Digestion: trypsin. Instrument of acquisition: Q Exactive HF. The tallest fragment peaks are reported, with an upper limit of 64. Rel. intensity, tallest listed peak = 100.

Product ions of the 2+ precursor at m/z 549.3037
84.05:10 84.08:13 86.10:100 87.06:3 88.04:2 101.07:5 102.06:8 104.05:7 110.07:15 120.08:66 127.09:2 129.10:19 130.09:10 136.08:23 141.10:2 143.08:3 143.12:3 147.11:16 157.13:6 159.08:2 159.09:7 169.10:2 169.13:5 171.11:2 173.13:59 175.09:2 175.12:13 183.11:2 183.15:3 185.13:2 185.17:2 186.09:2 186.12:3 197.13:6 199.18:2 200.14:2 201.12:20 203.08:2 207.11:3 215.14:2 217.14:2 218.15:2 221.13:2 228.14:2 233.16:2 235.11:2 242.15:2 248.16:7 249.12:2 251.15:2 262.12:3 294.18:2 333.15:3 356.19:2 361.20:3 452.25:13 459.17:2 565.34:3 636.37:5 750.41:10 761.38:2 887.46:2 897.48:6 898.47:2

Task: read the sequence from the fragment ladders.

Precursor m/z 549.3037, charge 2+, neutral mass 1096.593 Da.

The y-ion series, read from the C-terminus, with a start of 19.018 (water plus a proton):
y1 147.11: +128.09 = K
y2 248.16: +101.05 = T
y4 452.25: +204.09 = a gap that could be F + G
y5 565.34: +113.09 = L/I
y6 636.37: +71.03 = A
y7 750.41: +114.04 = N
y8 897.48: +147.07 = F
What remains between the final y ion and the whole peptide (MH+)? 200.12 = a gap that could be L/I + S, or T + V

Result: (200.12 Da)FNAL(204.09 Da)TK, incomplete where a mass is shown. Leu and Ile weigh the same, so both are written L.

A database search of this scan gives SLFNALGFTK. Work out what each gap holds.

SL weighs 200.116, for the gap of 200.12.
GF weighs 204.090, for the gap of 204.09.
Peptide mass: 1096.592 Da (calculated).

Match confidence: 0.99
Fragment ions: imm K-NH3 (84.08), imm L/I (86.10), imm N (87.06), imm F (120.08), y1-H2O+ (129.10), y1-NH3+ (130.09), internal LG-CO (143.12), y1+ (147.11), internal AL-CO (157.13), internal LG (171.11), a2+ (173.13), b2-H2O+ (183.11), internal AL (185.13), internal NA (186.09), b2+ (201.12), internal FT-CO (221.13), internal ALG (242.15), y2+ (248.16), internal FT (249.12), internal FN (262.12), internal FNA (333.15), internal NALG (356.19), y4+ (452.25), y5+ (565.34), y6+ (636.37), y7+ (750.41), y8+ (897.48)